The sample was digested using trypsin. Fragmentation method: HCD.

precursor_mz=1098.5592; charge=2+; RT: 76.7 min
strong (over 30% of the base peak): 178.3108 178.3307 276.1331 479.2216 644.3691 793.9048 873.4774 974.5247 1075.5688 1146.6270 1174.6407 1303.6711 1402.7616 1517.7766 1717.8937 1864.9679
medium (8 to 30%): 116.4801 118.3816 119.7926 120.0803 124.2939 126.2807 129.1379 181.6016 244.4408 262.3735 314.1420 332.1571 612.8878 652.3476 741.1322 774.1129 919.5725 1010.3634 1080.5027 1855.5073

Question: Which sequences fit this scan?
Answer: RTLSSVTQTTVEVDSLFQGQ
ID confidence: 99%

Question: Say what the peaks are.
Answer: 1174.6407: b11, 1303.6711: b12, 1717.8937: b16, 1517.7766: b14, 1402.7616: b13, 873.4774: b8, 644.3691: b6, 1864.9679: b17, 479.2216: y4, 793.9048: b15-H2O++, 276.1331: int. FQ, 974.5247: b9, 1075.5688: b10, 332.1571: y3, 652.3476: b12++, 120.0803: imm(F)

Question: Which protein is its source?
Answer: non-chaperonin molecular chaperone ATPase (Rt10032_c01g0374, A0A511K7S9, Rhodotorula toruloides), residues 335 to 354 (not unique: other genes encoding it, 2).

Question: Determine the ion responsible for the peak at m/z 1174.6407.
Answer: The identity of the m/z 1174.6407 peak is b11: the first 11 residues (RTLSSVTQTTV), charge 1+.

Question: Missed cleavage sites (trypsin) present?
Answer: The chain stayed uncut after R1, which makes 1.